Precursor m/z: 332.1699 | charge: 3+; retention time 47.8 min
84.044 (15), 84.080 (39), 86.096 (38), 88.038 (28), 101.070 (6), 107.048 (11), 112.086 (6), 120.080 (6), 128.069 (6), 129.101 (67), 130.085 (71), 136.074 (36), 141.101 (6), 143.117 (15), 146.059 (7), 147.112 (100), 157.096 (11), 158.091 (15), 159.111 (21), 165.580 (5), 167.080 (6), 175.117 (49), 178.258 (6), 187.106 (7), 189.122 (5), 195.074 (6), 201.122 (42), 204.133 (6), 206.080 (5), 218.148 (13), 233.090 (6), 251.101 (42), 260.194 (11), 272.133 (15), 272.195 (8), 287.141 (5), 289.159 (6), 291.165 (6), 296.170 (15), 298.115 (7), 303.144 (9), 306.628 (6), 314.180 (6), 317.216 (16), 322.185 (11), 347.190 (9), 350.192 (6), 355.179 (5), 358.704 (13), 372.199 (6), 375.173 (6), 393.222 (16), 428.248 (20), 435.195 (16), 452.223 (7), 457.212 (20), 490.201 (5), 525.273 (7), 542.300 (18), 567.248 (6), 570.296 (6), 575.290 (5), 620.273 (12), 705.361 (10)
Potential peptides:
- DYRDQGIK (0.95)
Modifications: none; Molecular formula: C42H67N13O15; Calculated monoisotopic mass: 993.4880 Da; Mass error: -0.1 ppm; Bonds covered: 5 of 7; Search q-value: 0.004; Precursor neutral mass: 993.488 Da
Explained peaks: 84.044 -> Imm-Q-NH3; 84.080 -> Imm-K-NH3; 86.096 -> Imm-L/I; 88.038 -> a1; 101.070 -> Imm-Q; 112.086 -> Imm-R-NH3; 129.101 -> y1-H2O; 130.085 -> y1-NH3; 136.074 -> Imm-Y; 147.112 -> y1; 159.111 -> y3 2+; 251.101 -> a2; 260.194 -> y2; 272.133 -> int RD; 317.216 -> y3; 350.192 -> y6-NH3 2+; 358.704 -> y6 2+; 428.248 -> y4-NH3; 435.195 -> b3; 457.212 -> int RDQG

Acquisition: Sample details: organism: Saccharomyces cerevisiae. enzyme=trypsin. Peptides were fragmented with HCD.